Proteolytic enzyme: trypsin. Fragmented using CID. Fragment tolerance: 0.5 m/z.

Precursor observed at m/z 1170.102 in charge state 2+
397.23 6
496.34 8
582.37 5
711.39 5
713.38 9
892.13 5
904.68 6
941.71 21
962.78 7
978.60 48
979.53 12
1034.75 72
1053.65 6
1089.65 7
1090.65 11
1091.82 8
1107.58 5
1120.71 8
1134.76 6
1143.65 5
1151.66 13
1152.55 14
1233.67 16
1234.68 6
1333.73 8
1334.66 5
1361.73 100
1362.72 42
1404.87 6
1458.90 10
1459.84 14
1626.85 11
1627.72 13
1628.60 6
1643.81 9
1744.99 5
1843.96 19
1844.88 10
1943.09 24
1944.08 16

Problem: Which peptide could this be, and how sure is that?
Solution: VGDGEVRPFYLQPGQTVVYSK
Posterior probability: 0.99

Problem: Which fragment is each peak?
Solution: 397.23: y3, 496.34: y4, 713.38: b7, 892.13: y15++, 941.71: y16++, 978.60: y9, 979.53: y9 iso1, 1034.75: y18++, 1053.65: b19++, 1089.65: y10-NH3, 1120.71: y20++ or b10, 1233.67: b11, 1234.68: b11 iso1, 1333.73: a12, 1361.73: b12, 1362.72: b12 iso1, 1458.90: b13, 1626.85: y14, 1627.72: y14 iso1, 1643.81: b15, 1744.99: b16, 1843.96: b17, 1844.88: b17 iso1, 1943.09: b18, 1944.08: b18 iso1

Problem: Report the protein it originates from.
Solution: 20 kDa chaperonin, chloroplastic (CHLRE_12g505850v5, A8IJY7), residues 83 to 103.